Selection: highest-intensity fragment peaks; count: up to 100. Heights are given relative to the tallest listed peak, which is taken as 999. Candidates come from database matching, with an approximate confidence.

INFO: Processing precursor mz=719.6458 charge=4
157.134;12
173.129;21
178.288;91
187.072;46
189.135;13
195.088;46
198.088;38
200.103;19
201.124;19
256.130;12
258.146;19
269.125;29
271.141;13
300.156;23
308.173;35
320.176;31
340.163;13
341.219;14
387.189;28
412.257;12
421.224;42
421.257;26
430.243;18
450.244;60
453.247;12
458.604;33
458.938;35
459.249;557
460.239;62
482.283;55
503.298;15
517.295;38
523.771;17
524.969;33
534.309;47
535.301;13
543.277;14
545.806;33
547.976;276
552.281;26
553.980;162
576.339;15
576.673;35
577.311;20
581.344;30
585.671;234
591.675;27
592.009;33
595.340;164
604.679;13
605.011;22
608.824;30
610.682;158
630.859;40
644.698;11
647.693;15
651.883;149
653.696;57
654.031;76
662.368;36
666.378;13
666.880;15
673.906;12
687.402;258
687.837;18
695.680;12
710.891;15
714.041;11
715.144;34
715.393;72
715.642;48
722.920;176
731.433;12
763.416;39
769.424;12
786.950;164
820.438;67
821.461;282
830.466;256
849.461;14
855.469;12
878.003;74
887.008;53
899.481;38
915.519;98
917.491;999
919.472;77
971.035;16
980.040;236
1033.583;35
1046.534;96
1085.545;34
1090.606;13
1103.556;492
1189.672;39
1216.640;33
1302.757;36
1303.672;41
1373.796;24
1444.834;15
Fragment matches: 189.135: y1; 320.176: y2; 421.224: y3; 534.309: y4; 662.368: y5; 763.416: y6; 820.438: y7; 917.491: y8; 459.249: y8^2; 1046.534: y9; 523.771: y9^2; 1103.556: y10; 552.281: y10^2; 1216.640: y11; 608.824: y11^2; 1303.672: y12; 195.088: b2; 308.173: b3; 421.257: b4; 535.301: b5; 849.461: b8; 1033.583: b10; 517.295: b10^2; 1090.606: b11; 545.806: b11^2; 1189.672: b12; 595.340: b12^2; 1302.757: b13; 651.883: b13^2; 1373.796: b14; 687.402: b14^2; 458.604: b14^3; 1444.834: b15; 722.920: b15^2; 482.283: b15^3; 786.950: b16^2; 524.969: b16^3; 830.466: b17^2; 553.980: b17^3; 887.008: b18^2; 591.675: b18^3; 915.519: b19^2; 610.682: b19^3; 980.040: b20^2; 653.696: b20^3; 899.481: y8-H2O; 450.244: y8-H2O^2; 1085.545: y10-H2O; 543.277: y10-H2O^2; 821.461: b17-H2O^2; 878.003: b18-H2O^2; 971.035: b20-H2O^2; 715.144: prec-H2O^4; 715.393: prec-NH3^4; 173.129: int SI-CO; 187.072: int GE; 200.103: int AQ; 201.124: int SI; 256.130: int PGT; 258.146: int SIG; 271.141: int AAQ; 300.156: int IGE; 341.219: int IIN; 387.189: int SIGE; 458.938: b14^3 13C; 592.009: b18^3 13C; 654.031: b20^3 13C; 715.642: prec-NH3^4 13C
Plausible peptides:
#1 GHIINKGEAIGVIAAQSIGEPGTQLTMR[Methyl] (prob. 90%)
Modified residues: methylation on R28
Elemental formula: C124H211N37O39S
Theoretical neutral mass: 2874.5386 Da
Cleavages seen: 23 of 27
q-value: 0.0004
From protein: DNA-directed RNA polymerase subunit beta' (rpoC, P0A8T8)
Species: Escherichia coli
Precursor neutral mass: 2874.554 Da

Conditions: This one is from Escherichia coli. Proteins were cut into peptides with trypsin. Fragmentation: HCD; instrument: Orbitrap Fusion Lumos.